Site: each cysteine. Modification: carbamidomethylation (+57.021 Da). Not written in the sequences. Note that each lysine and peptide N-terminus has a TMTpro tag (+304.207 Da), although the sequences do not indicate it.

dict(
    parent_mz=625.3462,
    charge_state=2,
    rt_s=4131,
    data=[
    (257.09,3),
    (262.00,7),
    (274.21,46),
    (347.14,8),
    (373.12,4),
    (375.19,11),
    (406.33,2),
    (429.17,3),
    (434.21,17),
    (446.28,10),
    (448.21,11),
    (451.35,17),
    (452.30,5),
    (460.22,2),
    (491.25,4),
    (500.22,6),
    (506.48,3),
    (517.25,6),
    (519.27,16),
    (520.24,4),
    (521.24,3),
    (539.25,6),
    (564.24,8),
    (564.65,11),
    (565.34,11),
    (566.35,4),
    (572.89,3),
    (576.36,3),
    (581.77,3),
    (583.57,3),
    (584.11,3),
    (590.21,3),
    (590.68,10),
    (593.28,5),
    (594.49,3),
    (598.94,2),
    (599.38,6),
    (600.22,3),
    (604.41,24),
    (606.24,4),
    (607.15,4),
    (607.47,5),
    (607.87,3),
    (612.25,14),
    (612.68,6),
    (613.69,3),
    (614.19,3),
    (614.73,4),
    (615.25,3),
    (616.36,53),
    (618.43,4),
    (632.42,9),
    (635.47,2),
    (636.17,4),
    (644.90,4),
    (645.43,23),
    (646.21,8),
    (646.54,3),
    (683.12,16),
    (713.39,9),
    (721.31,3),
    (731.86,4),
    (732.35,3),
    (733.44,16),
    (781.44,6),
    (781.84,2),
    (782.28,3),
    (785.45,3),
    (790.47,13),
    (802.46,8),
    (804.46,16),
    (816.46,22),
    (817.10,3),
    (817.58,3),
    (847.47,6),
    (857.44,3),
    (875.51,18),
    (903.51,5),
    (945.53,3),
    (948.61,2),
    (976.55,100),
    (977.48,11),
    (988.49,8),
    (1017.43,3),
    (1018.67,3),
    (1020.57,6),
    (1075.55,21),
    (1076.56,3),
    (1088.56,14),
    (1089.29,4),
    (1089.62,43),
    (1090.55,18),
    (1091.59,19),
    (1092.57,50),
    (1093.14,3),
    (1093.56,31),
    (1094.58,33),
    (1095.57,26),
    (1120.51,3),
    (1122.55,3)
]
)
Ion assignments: 274.21 y2+ | 406.33 a1+ | 434.21 b1+ | 460.22 y4+ | 491.25 b2+ | 576.36 a3+ | 604.41 b3+ | 616.36 p-H2O++ | 790.47 b4+ | 816.46 y7+ | 847.47 b5+ | 976.55 b6+ | 977.48 b6+ iso1 | 1075.55 b7+ | 1076.56 b7+ iso1
Sequence: EGIWGEVR - confident
Monoisotopic mass: 1248.6787 Da
Mass error: -0.7 ppm
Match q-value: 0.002
Neutral mass: 1248.678 Da
Order not shown by the fragments: none

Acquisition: The sample derives from Streptomyces formicae. Sample conditions: material: whole-cell biomass; medium: SFM agar; time: 5 days growth. Digestion enzyme: trypsin. How were the spectra acquired? On Orbitrap Eclipse, using CID. Fragment tolerance: 0.5 m/z.